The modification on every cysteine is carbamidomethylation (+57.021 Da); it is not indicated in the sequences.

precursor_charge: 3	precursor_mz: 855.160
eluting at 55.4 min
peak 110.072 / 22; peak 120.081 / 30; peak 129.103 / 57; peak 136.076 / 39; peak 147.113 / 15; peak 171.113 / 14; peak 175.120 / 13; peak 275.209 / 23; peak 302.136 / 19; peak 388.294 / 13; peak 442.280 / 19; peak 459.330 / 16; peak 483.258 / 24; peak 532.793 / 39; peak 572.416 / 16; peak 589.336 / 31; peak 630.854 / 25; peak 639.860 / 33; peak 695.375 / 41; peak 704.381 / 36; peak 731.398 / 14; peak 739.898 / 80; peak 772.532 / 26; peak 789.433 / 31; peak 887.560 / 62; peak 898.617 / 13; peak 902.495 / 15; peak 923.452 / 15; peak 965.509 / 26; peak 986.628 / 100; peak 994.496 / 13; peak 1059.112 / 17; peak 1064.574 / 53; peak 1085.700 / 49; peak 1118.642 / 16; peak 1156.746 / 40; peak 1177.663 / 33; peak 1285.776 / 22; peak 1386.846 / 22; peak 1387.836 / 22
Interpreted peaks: 147.113 is y1 +K, 275.209 is y2 +K, 388.294 is y3 +I, 459.330 is y4 +A, 572.416 is y5 +L, 772.532 is y7 +SI, 887.560 is y8 +D, 986.628 is y9 +V, 1085.700 is y10 +V, 1285.776 is y12 +EA, 965.509 is b9, 483.258 is b9++, 1064.574 is b10 +V, 532.793 is b10++, 1177.663 is b11 +L, 589.336 is b11++, 639.860 is b12++ +T, 704.381 is b13++ +E, 739.898 is b14++ +A, 789.433 is b15++ +V, 129.103 is y1-H2O, 630.854 is b12-H2O++, 695.375 is b13-H2O++, 171.113 is internal-AV, 302.136 is internal-TEA, 110.072 is immonium H
Likeliest peptide: TKVHAELADVLTEAVVDSILAIKK - near certain
PTMs: none
Formula: C115H199N29O36
Calculated mass: 2562.4633 Da
Organism: Homo sapiens
Observed mass: 2562.458 Da

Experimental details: Species sampled: Homo sapiens. The proteins had been digested by trypsin. Fragmentation mode: HCD.